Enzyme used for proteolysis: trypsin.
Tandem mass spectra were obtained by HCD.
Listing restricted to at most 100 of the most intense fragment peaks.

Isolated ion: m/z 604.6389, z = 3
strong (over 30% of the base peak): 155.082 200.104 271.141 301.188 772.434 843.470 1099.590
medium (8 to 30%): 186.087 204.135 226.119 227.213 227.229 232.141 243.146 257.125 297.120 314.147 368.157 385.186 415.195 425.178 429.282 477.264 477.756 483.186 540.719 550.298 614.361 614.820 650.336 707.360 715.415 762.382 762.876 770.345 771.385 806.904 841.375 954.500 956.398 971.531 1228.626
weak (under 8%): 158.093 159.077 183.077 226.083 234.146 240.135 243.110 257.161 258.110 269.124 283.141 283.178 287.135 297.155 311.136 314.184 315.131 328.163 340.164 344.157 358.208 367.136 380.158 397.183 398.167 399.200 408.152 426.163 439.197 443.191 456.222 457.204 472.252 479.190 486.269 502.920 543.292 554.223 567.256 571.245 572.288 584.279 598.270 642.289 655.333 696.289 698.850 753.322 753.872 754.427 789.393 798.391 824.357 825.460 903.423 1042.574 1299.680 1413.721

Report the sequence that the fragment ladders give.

The neutral mass of the precursor (m/z 604.6389, 3+) is 1810.895 Da.

y ladder (C-terminus first), start = water + proton (19.018):
y2 204.135: +185.117 = perhaps G + K (order unknown)
y3 301.188: +97.053 = P
y4 429.282: +128.094 = K
y6 614.361: +185.079 = perhaps A + N, or G + Q (order unknown)
y7 715.415: +101.054 = T
y8 772.434: +57.019 = G
y9 843.470: +71.036 = A
y10 971.531: +128.061 = Q
y11 1042.574: +71.043 = A
y12 1099.590: +57.016 = G
y13 1228.626: +129.036 = E
y14 1299.680: +71.054 = A
y15 1413.721: +114.041 = N
Gap between the last y ion and the whole peptide (MH+): 398.18 = a gap, left open

b ions in order from the N-terminus, measured from a proton (1.007):
b 200.104: +199.097 = perhaps A + Q (order unknown)
b 271.141: +71.037 = A
b 399.200: +128.059 = Q
b 584.279: +185.079 = perhaps A + N, or G + Q (order unknown)
b 770.345: +186.066 = perhaps W, or A + D, or E + G (order unknown)
b 841.375: +71.030 = A

Combined: [199.097]AQNAEGAQAGT[185.079]KP[185.117]. These steps give only the mass of each gap.

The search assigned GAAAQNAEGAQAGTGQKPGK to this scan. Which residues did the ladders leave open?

- GAA: calculated 199.096, observed 199.097
- GQ: calculated 185.080, observed 185.079
- GK: calculated 185.116, observed 185.117
The whole peptide comes to 1810.892 Da, against 1810.895 measured.

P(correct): 0.99
Peak assignments: int PG 155.082; int NA-CO 158.093; int GT 159.077; int NA 186.087; b3 200.104; y2 204.135; int QN 243.110; a4 243.146; int GAQ 257.125; int QK 257.161; int AEG 258.110; int TGQ-H2O 269.124; b4 271.141; y3-H2O 283.178; int TGQ 287.135; int NAE-H2O 297.120; y3 301.188; int AQN 314.147; int GQK 314.184; int NAE 315.131; int GAQA 328.163; int GTGQ 344.157; y7 2+ 358.208; int AAQN 385.186; b5 399.200; y4 429.282; int QNAE 443.191; y10-H2O 2+ 477.264; y10-NH3 2+ 477.756; y10 2+ 486.269; y12 2+ 550.298; b7-NH3 567.256; b7 584.279; y6 614.361; y13 2+ 614.820; y14 2+ 650.336; b8-NH3 696.289; y15-NH3 2+ 698.850; y15 2+ 707.360; y7 715.415; b9-NH3 753.322; y8-H2O 754.427; y16-H2O 2+ 762.382; y16-NH3 2+ 762.876; b9 770.345; y16 2+ 771.385; y8 772.434; y17-NH3 2+ 798.391; y17 2+ 806.904; b10-NH3 824.357; y9-H2O 825.460; b10 841.375; y9 843.470; y10-NH3 954.500; y10 971.531; y11 1042.574; y12 1099.590; y13 1228.626; y14 1299.680; y15 1413.721